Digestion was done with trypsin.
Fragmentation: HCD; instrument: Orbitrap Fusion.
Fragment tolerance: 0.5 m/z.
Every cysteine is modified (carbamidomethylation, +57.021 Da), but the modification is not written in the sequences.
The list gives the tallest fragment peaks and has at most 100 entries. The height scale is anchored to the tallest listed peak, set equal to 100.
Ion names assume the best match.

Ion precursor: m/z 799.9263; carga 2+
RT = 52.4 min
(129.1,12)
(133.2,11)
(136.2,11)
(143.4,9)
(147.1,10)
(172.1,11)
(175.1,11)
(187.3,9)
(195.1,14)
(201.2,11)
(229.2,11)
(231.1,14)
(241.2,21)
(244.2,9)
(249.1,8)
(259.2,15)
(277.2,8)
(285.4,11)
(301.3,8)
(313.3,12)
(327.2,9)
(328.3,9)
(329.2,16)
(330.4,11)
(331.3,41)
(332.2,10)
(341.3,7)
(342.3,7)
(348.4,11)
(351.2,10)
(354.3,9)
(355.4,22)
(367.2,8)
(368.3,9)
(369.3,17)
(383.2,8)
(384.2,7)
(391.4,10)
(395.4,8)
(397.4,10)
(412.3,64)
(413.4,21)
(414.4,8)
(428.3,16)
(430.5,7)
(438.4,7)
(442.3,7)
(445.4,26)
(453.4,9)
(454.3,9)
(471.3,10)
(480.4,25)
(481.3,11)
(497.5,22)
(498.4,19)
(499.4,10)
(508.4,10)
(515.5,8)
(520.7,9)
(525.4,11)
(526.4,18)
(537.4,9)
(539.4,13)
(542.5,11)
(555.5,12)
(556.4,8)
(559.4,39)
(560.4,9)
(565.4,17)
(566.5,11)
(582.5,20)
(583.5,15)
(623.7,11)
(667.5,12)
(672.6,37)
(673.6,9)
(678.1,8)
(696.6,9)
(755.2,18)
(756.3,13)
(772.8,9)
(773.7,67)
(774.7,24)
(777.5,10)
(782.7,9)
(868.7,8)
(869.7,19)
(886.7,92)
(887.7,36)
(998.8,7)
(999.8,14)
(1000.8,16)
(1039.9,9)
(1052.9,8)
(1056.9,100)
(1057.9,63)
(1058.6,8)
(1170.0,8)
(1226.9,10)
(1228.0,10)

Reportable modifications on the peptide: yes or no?
None.

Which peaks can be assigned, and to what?
* 147.1 = y1
* 231.1 = a2
* 241.2 = b2-H2O
* 259.2 = b2
* 331.3 = y3
* 355.4 = b3-H2O
* 412.3 = b4-H2O
* 430.5 = b4
* 445.4 = y4
* 515.5 = a5
* 525.4 = b5-H2O
* 526.4 = b5-NH3
* 559.4 = y5
* 560.4 = y5 iso1
* 582.5 = b6-H2O
* 672.6 = y6
* 673.6 = y6 iso1
* 773.7 = y7
* 774.7 = y7 iso1
* 868.7 = y8-H2O
* 886.7 = y8
* 887.7 = y8 iso1
* 999.8 = y9
* 1056.9 = y10
* 1057.9 = y10 iso1
* 1170.0 = y11
* 1226.9 = y12
* 1228.0 = y12 iso1

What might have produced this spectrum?
EENGLGILTLNNPSK, probability 99%